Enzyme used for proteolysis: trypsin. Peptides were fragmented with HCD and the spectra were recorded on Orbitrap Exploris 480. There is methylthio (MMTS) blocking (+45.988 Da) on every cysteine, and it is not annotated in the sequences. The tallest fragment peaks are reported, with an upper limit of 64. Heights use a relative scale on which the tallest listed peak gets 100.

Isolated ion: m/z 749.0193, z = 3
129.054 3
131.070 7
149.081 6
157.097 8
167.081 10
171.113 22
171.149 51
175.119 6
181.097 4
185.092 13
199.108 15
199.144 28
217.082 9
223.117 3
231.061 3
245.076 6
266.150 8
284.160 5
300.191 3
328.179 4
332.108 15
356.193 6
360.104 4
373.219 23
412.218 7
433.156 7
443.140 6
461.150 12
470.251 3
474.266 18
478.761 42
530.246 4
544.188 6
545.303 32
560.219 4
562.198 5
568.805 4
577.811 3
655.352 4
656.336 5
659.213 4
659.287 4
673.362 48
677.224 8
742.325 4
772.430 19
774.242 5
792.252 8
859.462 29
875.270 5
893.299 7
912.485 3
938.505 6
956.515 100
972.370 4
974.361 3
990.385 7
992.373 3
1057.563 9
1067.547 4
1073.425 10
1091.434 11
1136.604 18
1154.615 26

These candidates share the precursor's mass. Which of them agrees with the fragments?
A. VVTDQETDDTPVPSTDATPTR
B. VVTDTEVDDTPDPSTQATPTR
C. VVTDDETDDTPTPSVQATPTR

(C)
Number of matched b and y ions: 6 for A, 7 for B and 18 for C.

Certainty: 0.99
Peak assignments: 157.10: internal PS-CO, 167.08: internal PS-H2O, 171.11: internal TP-CO, 171.15: a2, 175.12: y1, 181.10: internal TP-H2O, 185.09: internal PS, 199.11: internal TP, 199.14: b2, 217.08: internal TD, 231.06: internal DD, 245.08: internal DE, 266.15: internal PSV-H2O, 284.16: internal PSV, 300.19: b3, 328.18: y6-H2O²⁺, 332.11: internal TDD, 356.19: y3-NH3, 360.10: internal DDE, 373.22: y3, 412.22: internal PSVQ, 433.16: internal TDDT, 461.15: internal TDDE, 470.25: y9-NH3²⁺, 474.27: y4, 478.76: y9²⁺, 530.25: b5, 545.30: y5, 568.81: y11-H2O²⁺, 577.81: y11²⁺, 655.35: y6-H2O, 656.34: y6-NH3, 659.29: b6, 673.36: y6, 742.33: b7-H2O, 772.43: y7, 859.46: y8, 938.51: y9-H2O, 956.52: y9, 972.37: b9-H2O, 990.39: b9, 1057.56: y10, 1073.43: b10-H2O, 1091.43: b10, 1136.60: y11-H2O, 1154.62: y11